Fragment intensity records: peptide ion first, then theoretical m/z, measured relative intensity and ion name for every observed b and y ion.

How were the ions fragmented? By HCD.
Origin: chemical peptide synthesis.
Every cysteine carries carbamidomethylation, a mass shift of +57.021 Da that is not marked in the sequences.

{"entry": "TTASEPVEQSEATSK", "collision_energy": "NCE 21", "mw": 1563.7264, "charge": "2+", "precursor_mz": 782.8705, "peaks": [[147.113, 1.0, "y1+"], [203.103, 7.0, "b2+"], [234.145, 4.0, "y2+"], [274.140, 6.0, "b3+"], [335.193, 5.0, "y3+"], [361.172, 8.0, "b4+"], [406.230, 4.0, "y4+"], [490.214, 38.0, "b5+"], [535.272, 2.0, "y5+"], [538.267, 11.0, "y10++"], [602.788, 4.0, "y11++"], [622.304, 5.0, "y6+"], [646.304, 3.0, "y12++"], [681.823, 23.0, "y13++"], [686.336, 4.0, "b7+"], [732.347, 3.0, "y14++"], [750.363, 5.0, "y7+"], [815.378, 3.0, "b8+"], [879.405, 8.0, "y8+"], [943.437, 2.0, "b9+"], [978.474, 2.0, "y9+"], [1075.527, 100.0, "y10+"], [1159.511, 1.0, "b11+"], [1204.569, 8.0, "y11+"], [1230.548, 2.0, "b12+"], [1291.601, 12.0, "y12+"], [1331.596, 1.0, "b13+"], [1362.638, 6.0, "y13+"]]}

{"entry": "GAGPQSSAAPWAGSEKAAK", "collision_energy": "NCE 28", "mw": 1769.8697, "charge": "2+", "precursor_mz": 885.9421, "peaks": [[147.113, 2.2, "y1+"], [218.150, 3.3, "y2+"], [283.140, 7.6, "b4+"], [289.187, 6.5, "y3+"], [411.199, 7.6, "b5+"], [417.282, 3.3, "y4+"], [498.231, 5.4, "b6+"], [546.325, 2.2, "y5+"], [585.263, 3.3, "b7+"], [633.357, 2.2, "y6+"], [656.300, 6.5, "b8+"], [690.378, 13.0, "y7+"], [727.337, 16.3, "b9+"], [761.415, 10.9, "y8+"], [777.371, 2.2, "b17++"], [793.402, 22.8, "y16++"], [812.889, 6.5, "b18++"], [821.913, 32.6, "y17++"], [857.431, 2.2, "y18++"], [947.495, 5.4, "y9+"], [1010.469, 2.2, "b11+"], [1044.547, 100.0, "y10+"], [1081.506, 3.3, "b12+"], [1115.584, 31.5, "y11+"], [1186.621, 26.1, "y12+"], [1273.654, 21.7, "y13+"], [1360.686, 26.1, "y14+"], [1488.744, 2.2, "y15+"], [1553.734, 2.2, "b17+"]]}

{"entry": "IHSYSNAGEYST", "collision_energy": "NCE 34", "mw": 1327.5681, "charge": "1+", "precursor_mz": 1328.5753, "peaks": [[251.150, 100.0, "b2+"], [338.182, 61.0, "b3+"], [501.246, 9.0, "b4+"], [588.278, 10.0, "b5+"], [702.321, 16.0, "b6+"], [773.358, 19.0, "b7+"], [830.379, 9.0, "b8+"], [959.422, 19.0, "b9+"], [1122.485, 7.0, "b10+"], [1215.491, 8.0, "y11+"]]}

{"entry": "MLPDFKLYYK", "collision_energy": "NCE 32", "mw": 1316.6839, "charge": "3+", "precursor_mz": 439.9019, "peaks": [[147.113, 58.0, "y1+"], [245.132, 30.0, "b2+"], [310.176, 46.0, "y2+"], [357.713, 5.0, "y5++"], [431.247, 19.0, "y6++"], [473.239, 37.0, "y3+"], [488.761, 16.0, "y7++"], [537.287, 100.0, "y8++"], [586.324, 44.0, "y4+"], [593.829, 4.0, "y9++"], [714.419, 22.0, "y5+"], [861.487, 41.0, "y6+"], [976.514, 45.0, "y7+"], [1073.567, 5.0, "y8+"]]}

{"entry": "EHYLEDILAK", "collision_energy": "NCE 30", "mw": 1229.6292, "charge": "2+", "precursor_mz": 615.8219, "peaks": [[147.113, 18.0, "y1+"], [218.150, 29.0, "y2+"], [267.109, 72.0, "b2+"], [331.234, 15.0, "y3+"], [430.172, 31.0, "b3+"], [444.318, 18.0, "y4+"], [543.256, 4.0, "b4+"], [551.301, 39.0, "y9++"], [559.345, 11.0, "y5+"], [672.299, 3.0, "b5+"], [688.388, 27.0, "y6+"], [787.326, 16.0, "b6+"], [801.472, 46.0, "y7+"], [900.410, 18.0, "b7+"], [964.535, 100.0, "y8+"], [1013.494, 8.0, "b8+"], [1084.531, 4.0, "b9+"]]}

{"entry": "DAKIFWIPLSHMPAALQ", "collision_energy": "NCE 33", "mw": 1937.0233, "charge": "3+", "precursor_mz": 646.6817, "peaks": [[147.076, 100.0, "y1+"], [260.160, 18.0, "y2+"], [315.166, 8.0, "b3+"], [381.203, 2.0, "b6++"], [428.250, 15.0, "b4+"], [499.287, 4.0, "y5+"], [575.319, 8.0, "b5+"], [654.859, 5.0, "b11++"], [720.379, 4.0, "b12++"], [761.398, 12.0, "b6+"], [804.424, 4.0, "b14++"], [839.942, 6.0, "b15++"], [874.482, 7.0, "b7+"], [1064.556, 5.0, "y10+"]]}

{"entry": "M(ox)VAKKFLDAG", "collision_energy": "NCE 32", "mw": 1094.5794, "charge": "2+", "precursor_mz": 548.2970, "peaks": [[147.076, 29.0, "y2+"], [247.111, 49.0, "b2+"], [262.103, 15.0, "y3+"], [318.148, 27.0, "b3+"], [361.207, 3.0, "b6++"], [375.187, 5.0, "y4+"], [389.727, 2.0, "y7++"], [417.749, 11.0, "b7++"], [425.245, 15.0, "y8++"], [446.243, 3.0, "b4+"], [474.779, 13.0, "y9++"], [475.262, 38.0, "b8++"], [510.781, 19.0, "b9++"], [522.256, 4.0, "y5+"], [574.338, 8.0, "b5+"], [650.351, 32.0, "y6+"], [721.407, 11.0, "b6+"], [778.446, 34.0, "y7+"], [834.491, 21.0, "b7+"], [849.483, 100.0, "y8+"], [948.551, 12.0, "y9+"], [949.518, 12.0, "b8+"]]}

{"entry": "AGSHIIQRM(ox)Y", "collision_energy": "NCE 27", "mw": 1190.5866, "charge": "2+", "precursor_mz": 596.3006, "peaks": [[129.066, 2.0, "b2+"], [182.081, 10.0, "y1+"], [216.098, 3.0, "b3+"], [329.117, 3.0, "y2+"], [353.157, 57.0, "b4+"], [432.246, 12.0, "b8++"], [466.241, 60.0, "b5+"], [485.218, 17.0, "y3+"], [488.755, 54.0, "y7++"], [505.764, 26.0, "b9++"], [532.271, 23.0, "y8++"], [560.782, 15.0, "y9++"], [579.325, 23.0, "b6+"], [613.276, 33.0, "y4+"], [707.383, 7.0, "b7+"], [726.360, 100.0, "y5+"], [839.444, 48.0, "y6+"], [863.485, 4.0, "b8+"], [976.503, 6.0, "y7+"]]}

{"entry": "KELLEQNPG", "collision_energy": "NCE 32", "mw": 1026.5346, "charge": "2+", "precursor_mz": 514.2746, "peaks": [[173.092, 100.0, "y2+"], [258.145, 3.0, "b2+"], [287.135, 6.0, "y3+"], [371.229, 6.0, "b3+"], [428.232, 1.0, "b7++"], [484.313, 8.0, "b4+"], [613.356, 5.0, "b5+"], [741.414, 7.0, "b6+"], [855.457, 14.0, "b7+"]]}

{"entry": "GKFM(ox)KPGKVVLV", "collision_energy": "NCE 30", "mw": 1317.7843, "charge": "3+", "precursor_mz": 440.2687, "peaks": [[118.086, 98.0, "y1+"], [186.124, 76.0, "b2+"], [231.170, 49.0, "y2+"], [304.665, 3.0, "b5++"], [333.192, 17.0, "b3+"], [353.191, 3.0, "b6++"], [356.242, 16.0, "y7++"], [445.749, 20.0, "b8++"], [480.228, 17.0, "b4+"], [493.807, 5.0, "y9++"], [495.284, 63.0, "b9++"], [544.818, 100.0, "b10++"], [567.341, 22.0, "y10++"], [601.360, 61.0, "b11++"], [608.323, 17.0, "b5+"], [614.424, 5.0, "y6+"], [705.375, 4.0, "b6+"], [711.476, 25.0, "y7+"], [890.492, 5.0, "b8+"], [989.560, 4.0, "b9+"]]}

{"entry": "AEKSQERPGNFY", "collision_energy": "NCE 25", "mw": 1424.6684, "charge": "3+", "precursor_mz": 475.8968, "peaks": [[182.081, 81.0, "y1+"], [201.087, 7.0, "b2+"], [329.150, 10.0, "y2+"], [329.182, 1.0, "b3+"], [415.212, 9.0, "b7++"], [416.214, 2.0, "b4+"], [492.249, 3.0, "b9++"], [544.273, 1.0, "b5+"], [549.270, 100.0, "b10++"], [597.267, 3.0, "y5+"], [613.302, 2.0, "y10++"], [622.805, 82.0, "b11++"], [673.315, 1.0, "b6+"], [677.823, 1.0, "y11++"], [753.368, 3.0, "y6+"], [829.416, 3.0, "b7+"], [1097.533, 2.0, "b10+"]]}

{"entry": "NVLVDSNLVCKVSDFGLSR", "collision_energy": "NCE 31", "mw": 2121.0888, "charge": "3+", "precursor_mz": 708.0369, "peaks": [[175.119, 4.5, "y1+"], [214.119, 71.6, "b2+"], [262.151, 4.5, "y2+"], [327.203, 40.9, "b3+"], [375.235, 1.1, "y3+"], [426.271, 3.4, "b4+"], [432.257, 8.0, "y4+"], [504.777, 2.3, "y9++"], [579.325, 35.2, "y5+"], [584.793, 6.8, "y10++"], [628.330, 3.4, "b6+"], [634.327, 4.5, "y11++"], [690.869, 4.5, "y12++"], [694.352, 8.0, "y6+"], [747.890, 5.7, "y13++"], [781.384, 36.4, "y7+"], [791.406, 26.1, "y14++"], [848.920, 53.4, "y15++"], [880.452, 21.6, "y8+"], [898.454, 64.8, "y16++"], [954.996, 100.0, "y17++"], [1004.530, 1.1, "y18++"], [1008.547, 11.4, "y9+"], [1168.578, 29.5, "y10+"], [1267.646, 13.6, "y11+"], [1380.730, 2.3, "y12+"]]}

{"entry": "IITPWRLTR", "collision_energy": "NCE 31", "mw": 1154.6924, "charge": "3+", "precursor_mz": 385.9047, "peaks": [[175.119, 17.0, "y1+"], [227.175, 6.0, "b2+"], [276.167, 2.0, "y2+"], [366.219, 2.0, "y5++"], [389.251, 4.0, "y3+"], [414.746, 36.0, "y6++"], [465.269, 100.0, "y7++"], [521.811, 69.0, "y8++"], [828.484, 2.0, "y6+"]]}